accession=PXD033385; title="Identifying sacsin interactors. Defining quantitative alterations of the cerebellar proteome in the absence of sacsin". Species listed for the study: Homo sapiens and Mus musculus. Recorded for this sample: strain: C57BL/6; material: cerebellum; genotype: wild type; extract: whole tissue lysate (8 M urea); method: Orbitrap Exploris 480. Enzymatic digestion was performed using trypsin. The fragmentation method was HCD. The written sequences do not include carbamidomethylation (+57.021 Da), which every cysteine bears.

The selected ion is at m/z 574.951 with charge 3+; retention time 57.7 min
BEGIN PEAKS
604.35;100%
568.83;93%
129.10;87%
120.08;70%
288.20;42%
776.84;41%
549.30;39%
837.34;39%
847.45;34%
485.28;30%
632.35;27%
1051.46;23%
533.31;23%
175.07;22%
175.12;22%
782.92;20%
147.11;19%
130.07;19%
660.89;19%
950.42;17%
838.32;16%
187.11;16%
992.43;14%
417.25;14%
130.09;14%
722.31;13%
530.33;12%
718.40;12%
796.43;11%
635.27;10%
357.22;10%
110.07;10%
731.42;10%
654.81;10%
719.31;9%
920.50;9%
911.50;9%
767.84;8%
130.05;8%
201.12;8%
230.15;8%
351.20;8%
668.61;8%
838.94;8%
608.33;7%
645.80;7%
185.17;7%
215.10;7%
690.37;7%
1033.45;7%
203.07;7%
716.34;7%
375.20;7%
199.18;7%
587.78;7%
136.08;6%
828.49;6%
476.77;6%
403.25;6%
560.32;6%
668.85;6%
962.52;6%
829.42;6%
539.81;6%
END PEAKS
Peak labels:
120.08  imm F
129.10  y1-H2O
130.09  y1-NH3
147.11  y1
351.20  y3
357.22  b3
375.20  int(QFV)
485.28  b4
549.30  y5
587.78  b9++
632.35  b5
731.42  b6
992.43  y8
Candidate peptides:
  RSIQFVD(-18.01)WCPTGFK (85%)
Chemical formula: C80H115N21O20S
Theoretical neutral mass: 1721.8348 Da
Share of listed intensity explained: 29%
Bonds covered: 7 of 13
Order not shown by the fragments: R1-I3, D7-C9, P10-T11, G12-F13